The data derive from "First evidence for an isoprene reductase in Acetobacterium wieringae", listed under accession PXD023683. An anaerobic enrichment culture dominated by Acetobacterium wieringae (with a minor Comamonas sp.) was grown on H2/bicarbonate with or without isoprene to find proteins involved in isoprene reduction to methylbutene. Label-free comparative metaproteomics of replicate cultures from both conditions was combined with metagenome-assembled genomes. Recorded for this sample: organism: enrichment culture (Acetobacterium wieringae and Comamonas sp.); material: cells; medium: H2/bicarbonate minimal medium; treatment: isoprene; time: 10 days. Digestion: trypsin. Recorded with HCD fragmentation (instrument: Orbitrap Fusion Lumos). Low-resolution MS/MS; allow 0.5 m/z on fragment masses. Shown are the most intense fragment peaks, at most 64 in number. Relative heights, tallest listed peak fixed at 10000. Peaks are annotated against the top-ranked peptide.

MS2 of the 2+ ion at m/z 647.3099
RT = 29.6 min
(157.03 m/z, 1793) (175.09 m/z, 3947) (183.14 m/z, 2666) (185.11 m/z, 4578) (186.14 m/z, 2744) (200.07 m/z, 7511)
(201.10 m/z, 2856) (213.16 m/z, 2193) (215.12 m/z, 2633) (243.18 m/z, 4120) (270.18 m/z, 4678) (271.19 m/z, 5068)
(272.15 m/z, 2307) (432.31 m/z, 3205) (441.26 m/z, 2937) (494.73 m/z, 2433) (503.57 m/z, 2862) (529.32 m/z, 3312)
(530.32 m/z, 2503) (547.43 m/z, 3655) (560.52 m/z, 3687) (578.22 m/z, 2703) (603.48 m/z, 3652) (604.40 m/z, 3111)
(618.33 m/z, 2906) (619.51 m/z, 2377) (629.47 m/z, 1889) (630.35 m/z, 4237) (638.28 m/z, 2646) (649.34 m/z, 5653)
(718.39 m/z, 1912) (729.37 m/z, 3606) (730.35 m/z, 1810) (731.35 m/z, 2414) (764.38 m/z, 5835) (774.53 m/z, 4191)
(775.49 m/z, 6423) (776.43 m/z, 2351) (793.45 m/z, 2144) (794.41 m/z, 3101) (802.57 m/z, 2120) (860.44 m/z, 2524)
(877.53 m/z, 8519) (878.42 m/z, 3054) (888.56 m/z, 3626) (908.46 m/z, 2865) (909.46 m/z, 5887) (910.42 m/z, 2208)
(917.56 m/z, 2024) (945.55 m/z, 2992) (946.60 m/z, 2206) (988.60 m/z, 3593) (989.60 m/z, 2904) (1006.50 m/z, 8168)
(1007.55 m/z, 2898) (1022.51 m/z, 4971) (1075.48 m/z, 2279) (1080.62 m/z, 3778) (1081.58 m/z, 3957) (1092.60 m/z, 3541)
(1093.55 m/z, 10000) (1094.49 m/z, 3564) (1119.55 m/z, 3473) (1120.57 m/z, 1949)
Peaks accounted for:
441.26: y3
578.22: y4
649.34: y5
764.38: y6
877.53: y7
1006.50: y8
1119.55: y9
560.52: y9++
175.09: b2
530.32: b5
860.44: y7-NH3
157.03: b2-H2O
270.18: b3-H2O
638.28: precursor-H2O++
878.42: y7 M+1
1007.55: y8 M+1
1120.57: y9 M+1
Candidates:
#1 SSLELDAHYMK - firm
Formula: C56H88N14O19S
Error: -1.4 ppm
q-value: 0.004
Precursor neutral mass: 1292.605 Da
Order taken from the database: Y9-K11